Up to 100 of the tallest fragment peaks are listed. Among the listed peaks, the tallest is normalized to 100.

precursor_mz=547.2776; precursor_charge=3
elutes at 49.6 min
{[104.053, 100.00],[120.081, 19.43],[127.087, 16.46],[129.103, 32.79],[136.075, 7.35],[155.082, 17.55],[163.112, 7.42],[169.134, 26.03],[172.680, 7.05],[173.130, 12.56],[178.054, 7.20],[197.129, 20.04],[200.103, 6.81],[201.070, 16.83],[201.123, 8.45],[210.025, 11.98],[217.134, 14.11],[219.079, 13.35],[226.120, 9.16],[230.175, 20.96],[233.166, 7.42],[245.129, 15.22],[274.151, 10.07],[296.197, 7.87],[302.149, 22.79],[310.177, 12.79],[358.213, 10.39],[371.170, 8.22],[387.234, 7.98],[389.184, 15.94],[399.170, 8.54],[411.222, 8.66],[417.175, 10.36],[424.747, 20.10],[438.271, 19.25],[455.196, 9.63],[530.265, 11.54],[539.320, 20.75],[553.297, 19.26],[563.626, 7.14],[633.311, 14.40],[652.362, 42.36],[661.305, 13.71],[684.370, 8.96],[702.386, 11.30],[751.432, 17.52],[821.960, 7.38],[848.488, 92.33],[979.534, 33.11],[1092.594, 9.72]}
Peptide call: MDGPFIMPVVDKYK
Match probability: 99%
PTMs: none | Bond coverage: 8 of 13 | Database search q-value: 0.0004 | Order taken from the database: M1-F5, Y13-K14
Ion assignments: 104.053 is imm(M) | 120.081 is imm(F) | 127.087 is GP-CO internal | 129.103 is y1-H2O | 136.075 is imm(Y) | 155.082 is GP internal | 169.134 is PV-CO internal | 197.129 is PV internal | 217.134 is PF-CO internal | 219.079 is a2 | 245.129 is PF internal | 296.197 is PVV internal | 302.149 is GPF internal | 310.177 is y2 | 358.213 is PFI internal | 411.222 is PVVD internal | 417.175 is DGPF internal | 424.747 is y7++ | 438.271 is y3 | 539.320 is PVVDK internal | 553.297 is y4 | 652.362 is y5 | 661.305 is b6 | 702.386 is PVVDKY internal | 751.432 is y6 | 848.488 is y7 | 979.534 is y8 | 1092.594 is y9

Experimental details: Protease for the digest: trypsin. Instrument: Q Exactive, HCD.